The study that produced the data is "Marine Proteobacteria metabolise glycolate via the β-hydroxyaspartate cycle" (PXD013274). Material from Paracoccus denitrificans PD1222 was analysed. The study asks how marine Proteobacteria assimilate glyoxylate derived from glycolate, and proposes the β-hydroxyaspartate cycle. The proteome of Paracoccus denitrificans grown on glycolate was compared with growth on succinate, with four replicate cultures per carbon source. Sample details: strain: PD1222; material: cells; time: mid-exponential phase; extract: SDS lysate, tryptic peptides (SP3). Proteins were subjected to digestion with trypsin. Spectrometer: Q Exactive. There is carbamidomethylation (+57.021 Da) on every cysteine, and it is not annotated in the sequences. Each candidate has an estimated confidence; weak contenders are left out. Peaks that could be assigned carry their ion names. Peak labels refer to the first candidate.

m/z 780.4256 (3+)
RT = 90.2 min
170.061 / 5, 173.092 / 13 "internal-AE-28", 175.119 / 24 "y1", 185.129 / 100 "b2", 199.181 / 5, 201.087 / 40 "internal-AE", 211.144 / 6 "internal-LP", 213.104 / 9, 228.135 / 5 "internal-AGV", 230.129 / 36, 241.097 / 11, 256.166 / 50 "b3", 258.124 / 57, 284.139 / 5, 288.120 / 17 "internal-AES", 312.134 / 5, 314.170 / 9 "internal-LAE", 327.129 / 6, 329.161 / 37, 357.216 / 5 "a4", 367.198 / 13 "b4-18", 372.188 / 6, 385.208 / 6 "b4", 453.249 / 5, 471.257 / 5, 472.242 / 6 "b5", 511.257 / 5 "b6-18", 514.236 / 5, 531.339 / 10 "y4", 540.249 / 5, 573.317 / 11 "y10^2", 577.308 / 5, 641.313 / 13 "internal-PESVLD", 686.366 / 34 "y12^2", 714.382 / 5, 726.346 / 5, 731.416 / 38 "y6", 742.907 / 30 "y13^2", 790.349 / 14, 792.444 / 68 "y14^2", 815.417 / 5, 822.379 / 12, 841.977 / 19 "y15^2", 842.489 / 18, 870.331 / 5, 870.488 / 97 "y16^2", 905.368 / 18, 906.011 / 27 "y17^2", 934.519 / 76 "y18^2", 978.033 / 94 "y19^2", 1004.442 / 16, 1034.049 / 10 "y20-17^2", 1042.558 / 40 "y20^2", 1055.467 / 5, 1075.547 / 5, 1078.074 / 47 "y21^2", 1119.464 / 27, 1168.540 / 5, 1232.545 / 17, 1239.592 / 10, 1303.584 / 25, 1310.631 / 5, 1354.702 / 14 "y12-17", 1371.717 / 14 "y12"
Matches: {"ALAESGAGVVLPESVLDAESLRR": "99%"}
Modifications: none
Formula: C100H171N29O35
Intensity explained: 70%
Backbone bonds with an ion: 14 of 22
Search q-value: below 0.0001
Protein match: UDP-N-acetylglucosamine--N-acetylmuramyl-(pentapeptide) pyrophosphoryl-undecaprenol N-acetylglucosamine transferase (murG, A1BAL5)
Position in protein: 300-322